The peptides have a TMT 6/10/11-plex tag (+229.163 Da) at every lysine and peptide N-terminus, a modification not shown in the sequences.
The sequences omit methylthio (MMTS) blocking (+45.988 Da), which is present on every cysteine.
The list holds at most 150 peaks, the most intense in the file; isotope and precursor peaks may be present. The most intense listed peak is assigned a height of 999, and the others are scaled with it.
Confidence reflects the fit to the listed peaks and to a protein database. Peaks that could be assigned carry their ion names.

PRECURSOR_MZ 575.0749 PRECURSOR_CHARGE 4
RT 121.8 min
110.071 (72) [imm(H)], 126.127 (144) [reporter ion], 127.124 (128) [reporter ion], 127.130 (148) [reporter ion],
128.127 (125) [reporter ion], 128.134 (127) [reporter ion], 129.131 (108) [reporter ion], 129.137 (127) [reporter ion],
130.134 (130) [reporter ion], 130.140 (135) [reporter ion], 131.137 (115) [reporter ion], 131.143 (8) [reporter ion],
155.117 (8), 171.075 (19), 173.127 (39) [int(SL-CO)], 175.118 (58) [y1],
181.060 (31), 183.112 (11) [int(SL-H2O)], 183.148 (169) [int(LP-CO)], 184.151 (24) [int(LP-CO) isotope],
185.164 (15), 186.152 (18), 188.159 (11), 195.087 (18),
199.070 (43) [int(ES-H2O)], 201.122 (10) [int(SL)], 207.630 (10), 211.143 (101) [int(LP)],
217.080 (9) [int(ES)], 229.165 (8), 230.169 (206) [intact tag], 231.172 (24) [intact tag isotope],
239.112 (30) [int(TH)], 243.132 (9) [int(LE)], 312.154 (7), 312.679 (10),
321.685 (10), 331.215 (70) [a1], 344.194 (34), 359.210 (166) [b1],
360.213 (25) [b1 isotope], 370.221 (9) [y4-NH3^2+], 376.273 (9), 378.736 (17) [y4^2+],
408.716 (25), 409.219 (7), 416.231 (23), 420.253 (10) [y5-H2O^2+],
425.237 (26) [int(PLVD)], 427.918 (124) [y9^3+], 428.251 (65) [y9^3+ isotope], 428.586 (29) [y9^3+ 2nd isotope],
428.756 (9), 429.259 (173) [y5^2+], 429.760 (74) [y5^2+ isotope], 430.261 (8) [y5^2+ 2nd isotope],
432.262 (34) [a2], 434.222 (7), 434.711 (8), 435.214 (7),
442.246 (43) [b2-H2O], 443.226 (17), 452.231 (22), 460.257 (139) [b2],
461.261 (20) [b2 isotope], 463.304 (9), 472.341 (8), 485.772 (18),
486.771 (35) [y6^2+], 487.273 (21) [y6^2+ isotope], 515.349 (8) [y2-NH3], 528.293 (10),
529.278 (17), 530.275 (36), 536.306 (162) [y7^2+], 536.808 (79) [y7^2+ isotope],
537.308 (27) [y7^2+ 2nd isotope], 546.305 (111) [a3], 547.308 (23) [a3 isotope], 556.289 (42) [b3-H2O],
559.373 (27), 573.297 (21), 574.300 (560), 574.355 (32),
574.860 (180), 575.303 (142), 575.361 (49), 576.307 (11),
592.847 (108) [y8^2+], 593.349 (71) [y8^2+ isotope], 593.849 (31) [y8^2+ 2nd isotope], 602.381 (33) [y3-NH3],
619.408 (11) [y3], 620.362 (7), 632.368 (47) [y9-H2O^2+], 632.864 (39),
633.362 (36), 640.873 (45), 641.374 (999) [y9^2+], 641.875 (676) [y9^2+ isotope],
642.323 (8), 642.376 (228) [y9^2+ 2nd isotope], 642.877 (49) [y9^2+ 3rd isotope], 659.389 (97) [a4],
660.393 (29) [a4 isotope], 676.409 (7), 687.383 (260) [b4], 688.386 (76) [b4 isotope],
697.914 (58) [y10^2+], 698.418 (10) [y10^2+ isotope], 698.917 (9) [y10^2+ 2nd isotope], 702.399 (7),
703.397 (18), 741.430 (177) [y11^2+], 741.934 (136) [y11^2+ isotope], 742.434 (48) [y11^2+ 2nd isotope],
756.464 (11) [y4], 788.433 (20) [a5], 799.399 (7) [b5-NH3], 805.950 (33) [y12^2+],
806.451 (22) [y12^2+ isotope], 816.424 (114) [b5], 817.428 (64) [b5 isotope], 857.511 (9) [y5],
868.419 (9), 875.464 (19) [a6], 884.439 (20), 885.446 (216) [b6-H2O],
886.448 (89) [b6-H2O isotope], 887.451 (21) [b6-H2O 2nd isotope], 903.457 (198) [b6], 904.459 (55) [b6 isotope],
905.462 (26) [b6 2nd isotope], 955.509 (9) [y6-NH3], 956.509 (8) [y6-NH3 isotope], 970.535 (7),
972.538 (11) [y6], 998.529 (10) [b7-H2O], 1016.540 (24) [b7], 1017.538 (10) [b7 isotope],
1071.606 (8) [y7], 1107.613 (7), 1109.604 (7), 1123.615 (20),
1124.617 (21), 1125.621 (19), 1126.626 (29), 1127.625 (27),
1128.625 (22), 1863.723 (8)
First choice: ETNLESLPLVDTHSKR, high
Modified residues: only the fixed ones
Elemental formula: C94[13C]8H171N25[15N]2O32
Monoisotopic mass: 2296.2793 Da
Share of listed intensity explained: 81%
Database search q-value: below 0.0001
Precursor neutral mass: 2296.270 Da

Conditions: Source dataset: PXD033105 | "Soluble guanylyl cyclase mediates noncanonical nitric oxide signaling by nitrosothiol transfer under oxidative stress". The study's record names Mus musculus and Rattus norvegicus. Digestion was done with trypsin. The data come from Q Exactive HF.